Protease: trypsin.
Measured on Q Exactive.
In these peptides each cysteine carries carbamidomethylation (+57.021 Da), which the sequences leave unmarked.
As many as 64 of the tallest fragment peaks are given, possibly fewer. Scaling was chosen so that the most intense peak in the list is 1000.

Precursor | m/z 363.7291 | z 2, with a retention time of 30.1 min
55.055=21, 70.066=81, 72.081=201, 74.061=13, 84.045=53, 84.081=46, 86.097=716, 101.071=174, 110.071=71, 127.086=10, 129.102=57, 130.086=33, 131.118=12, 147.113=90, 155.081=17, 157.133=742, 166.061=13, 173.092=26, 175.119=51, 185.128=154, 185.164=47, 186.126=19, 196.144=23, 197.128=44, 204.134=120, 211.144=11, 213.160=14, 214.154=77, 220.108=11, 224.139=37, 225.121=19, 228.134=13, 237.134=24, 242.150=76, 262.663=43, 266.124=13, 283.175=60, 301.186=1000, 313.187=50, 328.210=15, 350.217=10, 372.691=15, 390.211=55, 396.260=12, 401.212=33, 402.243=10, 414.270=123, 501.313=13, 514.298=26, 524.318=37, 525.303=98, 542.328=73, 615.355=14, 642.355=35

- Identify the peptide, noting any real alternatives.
  #1 ALQIPGK | very high, 98%

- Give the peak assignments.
  147.113	y1
204.134	y2
301.186	y3
414.270	y4
542.328	y5
328.210	y6++
185.128	b2
313.187	b3
129.102	y1-H2O
130.086	y1-NH3
283.175	y3-H2O
396.260	y4-H2O
525.303	y5-NH3
157.133	a2
127.086	internal PG-CO
155.081	internal PG
211.144	internal IP
214.154	internal LQ-CO
242.150	internal LQ
70.066	P immonium
84.045	Q-NH3 immonium
84.081	K-NH3 immonium
86.097	L/I immonium
101.071	Q immonium